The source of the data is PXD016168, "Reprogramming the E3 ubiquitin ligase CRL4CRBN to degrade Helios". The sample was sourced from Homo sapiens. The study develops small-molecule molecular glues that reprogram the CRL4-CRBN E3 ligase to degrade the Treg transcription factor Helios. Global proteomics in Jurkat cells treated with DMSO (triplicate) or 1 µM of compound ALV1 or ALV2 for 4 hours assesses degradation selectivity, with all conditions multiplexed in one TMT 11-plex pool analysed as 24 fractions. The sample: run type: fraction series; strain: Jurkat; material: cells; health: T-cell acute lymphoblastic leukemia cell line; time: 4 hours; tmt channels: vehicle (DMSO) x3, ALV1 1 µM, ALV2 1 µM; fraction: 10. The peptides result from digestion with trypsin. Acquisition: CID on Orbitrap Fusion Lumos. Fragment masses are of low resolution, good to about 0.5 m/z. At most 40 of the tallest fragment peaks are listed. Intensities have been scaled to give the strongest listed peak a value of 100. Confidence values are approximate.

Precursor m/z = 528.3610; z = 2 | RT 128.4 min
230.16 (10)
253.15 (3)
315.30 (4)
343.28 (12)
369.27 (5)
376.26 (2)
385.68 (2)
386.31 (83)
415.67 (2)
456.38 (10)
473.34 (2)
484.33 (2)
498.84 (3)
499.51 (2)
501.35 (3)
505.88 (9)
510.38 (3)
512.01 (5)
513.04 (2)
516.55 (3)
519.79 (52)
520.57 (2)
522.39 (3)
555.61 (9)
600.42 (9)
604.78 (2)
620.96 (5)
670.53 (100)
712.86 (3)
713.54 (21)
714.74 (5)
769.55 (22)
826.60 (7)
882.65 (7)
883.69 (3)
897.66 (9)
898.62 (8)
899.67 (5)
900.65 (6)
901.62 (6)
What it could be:
1. [TMT6plex]-LLVNIVR	0.85
Monoisotopic mass: 1054.7066 Da
Matched intensity: 29%
Cleavages seen: 3 of 6
From protein: Coiled-coil and C2 domain-containing protein 2A (CC2D2A, Q9P2K1)
Location: 1043-1049
Species: Homo sapiens
Measured neutral mass: 1054.707 Da
Residues whose order the peaks leave open: N4-R7
Peak assignments:
315.30  a(1)
343.28  b(1)
369.27  y(3)-H2O
456.38  b(2)
484.33  y(4)-NH3
501.35  y(4)
519.79  precursor-H2O 2+
555.61  b(3)
600.42  y(5)
713.54  y(6)
714.74  y(6) M+1